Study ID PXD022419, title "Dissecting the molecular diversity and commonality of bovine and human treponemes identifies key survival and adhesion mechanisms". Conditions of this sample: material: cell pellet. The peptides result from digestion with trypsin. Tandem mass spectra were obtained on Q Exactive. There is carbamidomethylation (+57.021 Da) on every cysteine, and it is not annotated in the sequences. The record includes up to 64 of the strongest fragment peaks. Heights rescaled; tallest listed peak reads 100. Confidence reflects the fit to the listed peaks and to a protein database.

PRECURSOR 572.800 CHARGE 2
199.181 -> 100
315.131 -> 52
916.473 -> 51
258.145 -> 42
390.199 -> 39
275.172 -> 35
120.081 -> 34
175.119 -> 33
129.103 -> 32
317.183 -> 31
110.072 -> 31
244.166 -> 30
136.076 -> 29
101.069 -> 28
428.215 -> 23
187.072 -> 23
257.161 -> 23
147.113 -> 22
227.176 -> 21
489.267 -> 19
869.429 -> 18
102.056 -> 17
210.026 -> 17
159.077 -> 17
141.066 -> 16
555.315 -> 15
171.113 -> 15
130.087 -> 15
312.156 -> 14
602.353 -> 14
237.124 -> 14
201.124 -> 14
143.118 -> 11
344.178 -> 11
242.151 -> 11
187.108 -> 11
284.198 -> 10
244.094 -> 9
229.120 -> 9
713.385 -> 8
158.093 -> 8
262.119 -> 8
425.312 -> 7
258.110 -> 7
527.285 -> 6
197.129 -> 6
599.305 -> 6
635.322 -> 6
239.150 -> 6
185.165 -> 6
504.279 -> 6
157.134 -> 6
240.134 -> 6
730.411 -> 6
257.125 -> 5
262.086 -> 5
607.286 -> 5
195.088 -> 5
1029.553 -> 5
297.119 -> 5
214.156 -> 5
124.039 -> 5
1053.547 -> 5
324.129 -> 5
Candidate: VEDFVPVDPK (prob. 90%)
Modified residues: none; Theoretical neutral mass: 1143.5812 Da; Matched intensity: 22%; Backbone bonds with an ion: 4 of 9; Precursor neutral mass: 1143.585 Da; Order not fixed by the main ion series: V1-E2, D3-V5, P6-D8
Peak annotations:
199.181 -> 100 "?"
315.131 -> 52 "?"
916.473 -> 51 "y8"
258.145 -> 42 "?"
390.199 -> 39 "?"
275.172 -> 35 "?"
120.081 -> 34 "imm F"
175.119 -> 33 "?"
129.103 -> 32 "y1-H2O"
317.183 -> 31 "?"
110.072 -> 31 "?"
244.166 -> 30 "y2"
136.076 -> 29 "?"
101.069 -> 28 "?"
428.215 -> 23 "?"
187.072 -> 23 "?"
257.161 -> 23 "?"
147.113 -> 22 "y1"
227.176 -> 21 "?"
489.267 -> 19 "?"
869.429 -> 18 "?"
102.056 -> 17 "imm E"
210.026 -> 17 "?"
159.077 -> 17 "?"
141.066 -> 16 "?"
555.315 -> 15 "y5"
171.113 -> 15 "?"
130.087 -> 15 "y1-NH3"
312.156 -> 14 "?"
602.353 -> 14 "?"
237.124 -> 14 "?"
201.124 -> 14 "a2"
143.118 -> 11 "?"
344.178 -> 11 "?"
242.151 -> 11 "?"
187.108 -> 11 "?"
284.198 -> 10 "?"
244.094 -> 9 "?"
229.120 -> 9 "b2"
713.385 -> 8 "?"
158.093 -> 8 "?"
262.119 -> 8 "?"
425.312 -> 7 "?"
258.110 -> 7 "?"
527.285 -> 6 "?"
197.129 -> 6 "?"
599.305 -> 6 "?"
635.322 -> 6 "?"
239.150 -> 6 "?"
185.165 -> 6 "?"
504.279 -> 6 "?"
157.134 -> 6 "?"
240.134 -> 6 "?"
730.411 -> 6 "?"
257.125 -> 5 "?"
262.086 -> 5 "?"
607.286 -> 5 "?"
195.088 -> 5 "?"
1029.553 -> 5 "?"
297.119 -> 5 "?"
214.156 -> 5 "?"
124.039 -> 5 "?"
1053.547 -> 5 "?"
324.129 -> 5 "?"
Likely co-fragmented peptide: LLGEQLVDQK, 2+, precursor 571.83. Ions: 227.176 b2; 275.172 y2; 284.198 b3; 390.199 y3; 489.267 y4; 602.353 y5; 730.411 y6